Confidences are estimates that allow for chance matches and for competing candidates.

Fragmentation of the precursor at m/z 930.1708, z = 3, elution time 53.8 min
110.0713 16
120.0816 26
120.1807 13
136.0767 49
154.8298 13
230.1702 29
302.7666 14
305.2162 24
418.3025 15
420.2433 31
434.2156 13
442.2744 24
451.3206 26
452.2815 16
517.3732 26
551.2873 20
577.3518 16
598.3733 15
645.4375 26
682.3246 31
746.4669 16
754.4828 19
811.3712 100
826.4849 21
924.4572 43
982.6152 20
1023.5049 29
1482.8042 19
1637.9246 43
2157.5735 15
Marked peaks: 754.48 is y3 +K[TMTpro]FR, 982.62 is y5 +LD, 1637.92 is y12, 420.24 is b1 +[TMTpro]-D, 551.29 is b2 +M, 682.32 is b3 +M, 811.37 is b4 +E, 924.46 is b5 +L, 1023.50 is b6 +V, 120.08 is F immonium, 305.22 is tag ion
ID: [TMTpro]-DMMELVQPSISGVDLDK[TMTpro]FR
Estimated confidence: 0.99
Bond coverage: 9 of 18; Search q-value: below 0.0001; Protein: Secretagogin (Scgn, Q91WD9); Position in protein: 228-246; Order taken from the database: P8-D14, L15-D16, K17-R19

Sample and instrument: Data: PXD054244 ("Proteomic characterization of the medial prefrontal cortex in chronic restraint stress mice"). The sample was prepared from Mus musculus. Experimental condition: material: medial prefrontal cortex. Peptides were produced with trypsin as the protease. The measurements were made on Orbitrap Fusion Lumos.